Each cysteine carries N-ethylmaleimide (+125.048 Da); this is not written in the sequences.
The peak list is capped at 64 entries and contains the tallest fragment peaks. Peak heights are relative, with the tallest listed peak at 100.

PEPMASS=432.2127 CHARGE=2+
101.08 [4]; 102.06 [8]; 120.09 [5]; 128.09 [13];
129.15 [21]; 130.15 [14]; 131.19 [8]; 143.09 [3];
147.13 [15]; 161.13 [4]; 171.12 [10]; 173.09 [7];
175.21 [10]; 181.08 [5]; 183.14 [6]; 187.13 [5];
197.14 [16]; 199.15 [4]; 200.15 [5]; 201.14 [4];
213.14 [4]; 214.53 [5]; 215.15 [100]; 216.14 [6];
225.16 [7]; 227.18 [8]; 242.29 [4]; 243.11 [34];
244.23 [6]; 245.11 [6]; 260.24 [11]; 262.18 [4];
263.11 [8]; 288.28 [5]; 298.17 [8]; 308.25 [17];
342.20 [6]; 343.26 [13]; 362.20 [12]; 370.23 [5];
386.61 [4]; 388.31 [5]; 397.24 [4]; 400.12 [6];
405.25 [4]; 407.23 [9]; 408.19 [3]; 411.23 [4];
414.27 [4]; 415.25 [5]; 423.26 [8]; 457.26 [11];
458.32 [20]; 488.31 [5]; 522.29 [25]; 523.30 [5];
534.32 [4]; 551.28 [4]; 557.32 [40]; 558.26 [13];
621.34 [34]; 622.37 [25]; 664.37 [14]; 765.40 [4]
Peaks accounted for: 129.15 is y1-H2O, 147.13 is y1, 215.15 is a2, 225.16 is b2-H2O, 242.29 is y2-H2O, 243.11 is b2, 260.24 is y2, 342.20 is b3, 407.23 is y3, 408.19 is y3 M+1, 423.26 is precursor-H2O(2+), 457.26 is b4, 522.29 is y4, 523.30 is y4 M+1, 621.34 is y5
Best match: [+26.0157]-SEVDM[+15.9949]LK (85%); something unlisted (15%)
Modified residues: an acetaldehyde adduct on the N-terminus and oxidation on M5; Calculated monoisotopic mass: 862.4106 Da; Error: +0.3 ppm; Explained intensity: 42%; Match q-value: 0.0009; Residues the ladder does not order: S1-E2

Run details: Organisms in this study: Homo sapiens and Mus musculus. Experimental condition: extract: in-gel tryptic digest. The digestion used trypsin. Spectra were acquired by HCD fragmentation; the instrument was Orbitrap Fusion Lumos. Fragment m/z values are accurate only to about 0.5.